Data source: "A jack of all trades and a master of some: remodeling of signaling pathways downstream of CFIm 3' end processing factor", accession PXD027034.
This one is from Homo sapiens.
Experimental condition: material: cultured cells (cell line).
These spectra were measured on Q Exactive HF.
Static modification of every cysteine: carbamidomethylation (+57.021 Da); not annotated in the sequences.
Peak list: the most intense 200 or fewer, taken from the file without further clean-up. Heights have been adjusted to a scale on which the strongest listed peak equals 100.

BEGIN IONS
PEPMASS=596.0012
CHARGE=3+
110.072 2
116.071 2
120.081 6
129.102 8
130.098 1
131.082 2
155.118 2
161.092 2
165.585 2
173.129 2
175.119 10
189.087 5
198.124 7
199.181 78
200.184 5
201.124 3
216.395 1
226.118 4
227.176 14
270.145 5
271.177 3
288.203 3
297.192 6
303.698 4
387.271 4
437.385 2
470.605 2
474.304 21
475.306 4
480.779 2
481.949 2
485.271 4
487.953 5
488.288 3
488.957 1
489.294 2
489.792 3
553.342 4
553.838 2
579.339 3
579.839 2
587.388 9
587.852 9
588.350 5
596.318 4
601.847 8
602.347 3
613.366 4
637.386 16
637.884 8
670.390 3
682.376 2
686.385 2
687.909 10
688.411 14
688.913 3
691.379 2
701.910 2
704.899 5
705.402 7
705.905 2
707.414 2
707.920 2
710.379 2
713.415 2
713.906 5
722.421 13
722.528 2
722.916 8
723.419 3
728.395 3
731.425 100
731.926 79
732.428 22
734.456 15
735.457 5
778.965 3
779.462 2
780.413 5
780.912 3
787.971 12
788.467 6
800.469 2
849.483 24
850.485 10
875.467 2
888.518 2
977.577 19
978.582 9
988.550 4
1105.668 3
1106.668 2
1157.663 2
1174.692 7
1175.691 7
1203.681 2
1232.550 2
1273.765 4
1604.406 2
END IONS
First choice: LISTVS(ph)KKDFISVLR (prob. 99%)
Mods: phosphorylation on S6 | Calculated monoisotopic mass: 1784.9801 Da | Mass error: +0.9 ppm | Intensity explained: 75% | Backbone bonds with an ion: 10 of 14 | Measured neutral mass: 1784.982 Da
Matched peaks: 120.081 is imm(F), 161.092 is int. ST-CO, 173.129 is int. IS-CO, 175.119 is y1, 189.087 is int. ST, 199.181 is a2, 200.184 is a2 isotope, 201.124 is int. IS, 227.176 is b2, 271.177 is y2-NH3, 288.203 is y2, 387.271 is y3, 474.304 is y4, 475.306 is y4 isotope, 480.779 is y8-NH3^2, 553.342 is y9^2, 553.838 is y9^2 isotope, 587.388 is y5, 587.852 is y10-H3PO4^2, 588.350 is y10-H3PO4^2 isotope, 637.386 is y11-H3PO4^2, 637.884 is y11-H3PO4^2 isotope, 687.909 is y12-H3PO4^2, 688.411 is y12-H3PO4^2 isotope, 688.913 is y12-H3PO4^2 2nd isotope, 731.425 is y13-H3PO4^2, 731.926 is y13-H3PO4^2 isotope, 732.428 is y13-H3PO4^2 2nd isotope, 734.456 is y6, 735.457 is y6 isotope, 780.413 is y13^2, 780.912 is y13^2 isotope, 787.971 is y14-H3PO4^2, 788.467 is y14-H3PO4^2 isotope, 849.483 is y7, 850.485 is y7 isotope, 977.577 is y8, 978.582 is y8 isotope, 1105.668 is y9, 1106.668 is y9 isotope, 1174.692 is y10-H3PO4, 1175.691 is y10-H3PO4 isotope, 1273.765 is y11-H3PO4